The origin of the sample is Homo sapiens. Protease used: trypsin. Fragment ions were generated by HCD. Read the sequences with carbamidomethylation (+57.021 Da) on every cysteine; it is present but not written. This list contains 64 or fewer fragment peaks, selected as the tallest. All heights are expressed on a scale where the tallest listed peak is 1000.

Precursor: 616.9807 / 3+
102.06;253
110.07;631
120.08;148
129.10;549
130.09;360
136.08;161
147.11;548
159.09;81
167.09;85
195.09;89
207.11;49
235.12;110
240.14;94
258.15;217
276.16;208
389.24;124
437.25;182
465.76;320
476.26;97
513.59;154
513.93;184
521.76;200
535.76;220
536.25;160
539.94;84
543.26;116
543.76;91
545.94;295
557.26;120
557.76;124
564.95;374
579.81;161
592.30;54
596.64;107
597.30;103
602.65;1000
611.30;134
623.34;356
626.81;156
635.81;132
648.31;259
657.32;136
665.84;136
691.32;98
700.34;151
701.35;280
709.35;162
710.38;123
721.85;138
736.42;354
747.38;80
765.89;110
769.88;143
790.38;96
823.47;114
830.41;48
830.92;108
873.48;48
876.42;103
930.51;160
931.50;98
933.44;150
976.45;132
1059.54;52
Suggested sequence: (carb)-LGPHAGDVEGHLSFLEK, very strong, 99%
Molecular formula: C82H125N23O26
Calculated mass: 1847.9166 Da
Matched intensity: 65%
Bond coverage: 15 of 16
Source protein: Apolipoprotein A-IV (APOA4, P06727)
Organism: Homo sapiens
Residues whose order the peaks leave open: G6-D7
Explained peaks: 102.06 imm. E | 110.07 imm. H | 120.08 imm. F | 129.10 a1 | 130.09 y1-NH3 | 147.11 y1 | 167.09 int. GH-CO | 195.09 int. GH | 235.12 int. PH | 258.15 y2-H2O | 276.16 y2 | 389.24 y3 | 437.25 y7++ | 465.76 y8++ | 513.59 y14+++ | 513.93 y14+++ iso1 | 545.94 y15+++ | 557.26 b11++ | 557.76 b11++ iso1 | 564.95 y16+++ | 579.81 y10++ | 611.30 precursor-NH3+++ | 623.34 y5 | 648.31 b13-H2O++ | 657.32 b13++ | 665.84 y12++ | 691.32 b7 | 701.35 y13++ | 721.85 b14-H2O++ | 736.42 y6 | 769.88 y14++ | 790.38 b8 | 873.48 y7 | 930.51 y8 | 976.45 b10 | 1059.54 y9